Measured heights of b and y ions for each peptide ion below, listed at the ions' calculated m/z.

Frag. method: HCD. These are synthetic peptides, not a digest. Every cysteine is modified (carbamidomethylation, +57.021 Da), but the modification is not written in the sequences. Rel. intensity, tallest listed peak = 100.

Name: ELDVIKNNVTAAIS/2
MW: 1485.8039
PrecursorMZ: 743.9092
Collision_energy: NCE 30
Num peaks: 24
106.050 3 y1
219.134 100 y2
243.134 36 b2
290.171 12 y3
358.161 59 b3
361.208 4 y4
457.229 86 b4
462.256 5 y5
463.751 18 b8^2
513.285 29 b9^2
563.809 55 b10^2
570.313 51 b5
599.327 43 b11^2
634.846 20 b12^2
698.408 7 b6
812.451 47 b7
917.505 14 y9
926.494 30 b8
1025.563 37 b9
1030.589 11 y10
1126.610 8 b10
1197.647 12 b11
1244.684 7 y12
1268.684 55 b12

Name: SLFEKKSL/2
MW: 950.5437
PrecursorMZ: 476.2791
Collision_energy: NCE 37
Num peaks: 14
132.102 31 y1
201.123 79 b2
219.134 21 y2
303.168 6 b5^2
347.229 100 y3
348.192 10 b3
367.216 4 b6^2
376.221 42 y6^2
432.763 8 y7^2
475.324 79 y4
477.234 3 b4
604.366 41 y5
733.424 14 b6
751.435 60 y6

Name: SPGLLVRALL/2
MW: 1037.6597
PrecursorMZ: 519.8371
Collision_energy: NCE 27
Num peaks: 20
132.102 8 y1
185.092 23 b2
242.114 31 b3
245.186 4 y2
342.742 1 y6^2
355.198 25 b4
362.229 4 b7^2
397.748 18 b8^2
454.290 16 b9^2
468.282 14 b5
472.324 17 y4
476.321 78 y9^2
567.350 3 b6
571.393 57 y5
684.477 100 y6
794.488 16 b8
797.561 19 y7
854.582 80 y8
907.572 9 b9
951.635 4 y9

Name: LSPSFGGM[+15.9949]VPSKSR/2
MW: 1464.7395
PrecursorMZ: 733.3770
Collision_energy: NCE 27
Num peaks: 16
175.119 1 y1
201.123 2 b2
262.151 1 y2
467.742 1 y9^2
541.277 5 y10^2
574.331 10 y5
584.793 2 y11^2
633.319 100 y12^2
673.399 2 y6
676.835 13 y13^2
877.456 2 y8
892.423 2 b9
934.477 10 y9
1081.546 4 y10
1168.578 3 y11
1265.631 3 y12

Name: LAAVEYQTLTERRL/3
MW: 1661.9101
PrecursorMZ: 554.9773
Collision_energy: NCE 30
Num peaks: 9
185.128 24 b2
256.166 9 b3
444.304 3 y3
508.796 2 y8^2
590.328 14 y9^2
654.849 37 y10^2
704.383 29 y11^2
739.902 100 y12^2
775.420 48 y13^2

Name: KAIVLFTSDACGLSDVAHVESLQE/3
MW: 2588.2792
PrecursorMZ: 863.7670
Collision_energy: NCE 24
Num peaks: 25
148.060 65 y1
276.119 100 y2
389.203 9 y3
412.292 19 b4
476.235 23 y4
523.798 8 b10^2
525.376 16 b5
632.324 16 b12^2
672.444 23 b6
688.866 20 b13^2
732.382 15 b14^2
789.895 12 b15^2
912.442 8 y8
943.477 18 b18^2
975.551 8 b9
993.012 19 b19^2
1046.588 14 b10
1057.533 77 b20^2
1101.049 77 b21^2
1126.537 11 y10
1157.591 90 b22^2
1206.619 8 b11
1213.570 14 y11
1221.620 30 b23^2
1263.640 16 b12

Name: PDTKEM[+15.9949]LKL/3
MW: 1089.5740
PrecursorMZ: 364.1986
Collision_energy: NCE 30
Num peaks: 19
132.102 90 y1
213.087 100 b2
221.618 6 b4^2
260.197 94 y2
286.140 17 b5^2
314.135 21 b3
359.657 12 b6^2
373.281 22 y3
389.231 49 y6^2
416.199 9 b7^2
439.754 85 y7^2
480.247 22 b8^2
497.268 72 y8^2
520.316 16 y4
571.272 8 b5
649.359 47 y5
718.308 11 b6
777.454 25 y6
831.392 9 b7

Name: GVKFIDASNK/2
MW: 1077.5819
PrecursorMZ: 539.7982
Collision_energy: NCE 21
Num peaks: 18
147.113 6 y1
157.097 4 b2
261.156 3 y2
285.192 10 b3
348.188 4 y3
419.225 37 y4
432.261 20 b4
461.753 100 y8^2
511.287 4 y9^2
534.252 21 y5
545.345 15 b5
647.336 33 y6
660.372 27 b6
731.409 3 b7
794.404 74 y7
818.441 2 b8
922.499 13 y8
932.484 4 b9

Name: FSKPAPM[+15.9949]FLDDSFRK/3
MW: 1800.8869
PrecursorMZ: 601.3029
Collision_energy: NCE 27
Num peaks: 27
147.113 5 y1
235.108 7 b2
269.161 5 y4^2
314.676 8 b6^2
326.674 7 y5^2
363.203 7 b3
384.188 5 y6^2
388.194 16 b7^2
440.730 10 y7^2
450.282 2 y3
461.728 10 b8^2
514.264 7 y8^2
518.270 2 b9^2
531.293 7 b5
537.314 10 y4
636.308 52 y10^2
652.341 15 y5
671.827 7 y11^2
720.353 100 y12^2
767.368 49 y6
775.381 13 b7
784.401 15 y13^2
827.917 15 y14^2
880.452 13 y7
922.449 10 b8
1027.521 13 y8
1271.609 2 y10

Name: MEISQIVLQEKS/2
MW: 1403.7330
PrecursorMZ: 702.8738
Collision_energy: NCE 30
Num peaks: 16
234.145 12 y2
261.090 100 b2
363.187 10 y3
374.174 16 b3
461.206 5 b4
491.246 14 y4
589.265 6 b5
604.330 21 y5
702.349 5 b6
703.398 21 y6
801.417 3 b7
816.483 13 y7
944.541 6 y8
1031.573 24 y9
1144.657 13 y10
1273.700 3 y11

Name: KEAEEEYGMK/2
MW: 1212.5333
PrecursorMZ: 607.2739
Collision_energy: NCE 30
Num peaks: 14
147.113 34 y1
258.145 9 b2
278.153 11 y2
329.182 4 b3
335.175 21 y3
498.238 30 y4
627.281 11 y5
716.310 11 b6
756.323 22 y6
885.366 19 y7
936.395 12 b8
956.403 100 y8
1067.435 25 b9
1085.446 85 y9

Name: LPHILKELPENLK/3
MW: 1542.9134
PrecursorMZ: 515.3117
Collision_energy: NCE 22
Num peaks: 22
147.113 4 y1
211.144 17 b2
300.671 33 y5^2
348.203 8 b3
351.737 4 b6^2
357.213 8 y6^2
416.258 17 b7^2
461.287 8 b4
472.800 75 b8^2
485.782 8 y8^2
542.324 8 y9^2
574.371 8 b5
598.866 21 y10^2
600.335 100 y5
667.396 75 y11^2
699.411 4 b12^2
702.466 8 b6
713.419 8 y6
715.922 54 y12^2
831.509 8 b7
842.462 8 y7
944.593 4 b8